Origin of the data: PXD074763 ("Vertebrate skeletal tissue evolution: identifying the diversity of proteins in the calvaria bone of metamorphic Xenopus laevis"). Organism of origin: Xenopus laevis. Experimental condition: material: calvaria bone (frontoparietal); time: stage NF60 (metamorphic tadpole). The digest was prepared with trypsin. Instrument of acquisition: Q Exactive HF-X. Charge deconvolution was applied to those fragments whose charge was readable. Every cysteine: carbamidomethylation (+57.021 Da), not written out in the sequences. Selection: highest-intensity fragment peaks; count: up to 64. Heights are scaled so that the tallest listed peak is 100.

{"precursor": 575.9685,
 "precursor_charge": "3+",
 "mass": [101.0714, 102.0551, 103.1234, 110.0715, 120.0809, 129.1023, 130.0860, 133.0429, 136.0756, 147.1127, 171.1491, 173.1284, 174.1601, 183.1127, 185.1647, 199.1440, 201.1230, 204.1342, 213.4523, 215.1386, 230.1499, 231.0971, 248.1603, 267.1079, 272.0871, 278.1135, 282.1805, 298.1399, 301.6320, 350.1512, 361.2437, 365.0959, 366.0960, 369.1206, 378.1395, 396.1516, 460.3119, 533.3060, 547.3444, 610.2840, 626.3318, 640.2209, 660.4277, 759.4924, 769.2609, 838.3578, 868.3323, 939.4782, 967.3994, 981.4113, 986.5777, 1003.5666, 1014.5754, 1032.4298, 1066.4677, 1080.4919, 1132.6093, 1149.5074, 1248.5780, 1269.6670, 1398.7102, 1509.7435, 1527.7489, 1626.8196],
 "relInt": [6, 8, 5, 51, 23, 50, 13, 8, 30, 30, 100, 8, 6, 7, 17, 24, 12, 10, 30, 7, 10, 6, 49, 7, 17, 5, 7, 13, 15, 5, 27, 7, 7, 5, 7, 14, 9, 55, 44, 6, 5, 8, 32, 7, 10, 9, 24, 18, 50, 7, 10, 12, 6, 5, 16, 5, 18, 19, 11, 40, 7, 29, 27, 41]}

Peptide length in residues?
Its length is 15 residues.

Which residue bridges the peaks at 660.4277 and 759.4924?
A gap of 99.0647 fits valine (V), residue mass 99.0684.

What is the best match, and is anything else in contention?
VVEEHEDEVLSVITK [secure]

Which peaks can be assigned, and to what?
{"147.1127": "y1", "248.1603": "y2", "361.2437": "y3", "460.3119": "y4", "547.3444": "y5", "660.4277": "y6", "759.4924": "y7", "1003.5666": "y9", "1132.6093": "y10", "1269.6670": "y11", "1398.7102": "y12", "1527.7489": "y13", "1626.8196": "y14", "199.1440": "b2", "838.3578": "b7", "967.3994": "b8", "1066.4677": "b9", "129.1023": "y1-H2O", "130.0860": "y1-NH3", "230.1499": "y2-H2O", "626.3318": "y11-H2O²⁺", "1509.7435": "y13-H2O", "1248.5780": "b11-H2O", "171.1491": "a2", "173.1284": "int. LS-CO", "183.1127": "int. LS-H2O", "201.1230": "int. LS", "215.1386": "int. IT", "267.1079": "int. EH", "378.1395": "int. EEH-H2O", "396.1516": "int. EEH", "102.0551": "E immonium", "110.0715": "H immonium"}

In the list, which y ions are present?
y1, y2, y3, y4, y5, y6, y7, y9, y10, y11, y12, y13 and y14.

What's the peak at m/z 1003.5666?
The identity of the m/z 1003.5666 peak is y9: the last 9 residues (DEVLSVITK), charge 1+.

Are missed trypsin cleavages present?
Zero.

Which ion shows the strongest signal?
m/z 171.1491 = a2; the first 2 residues (VV), charge 1+, minus CO.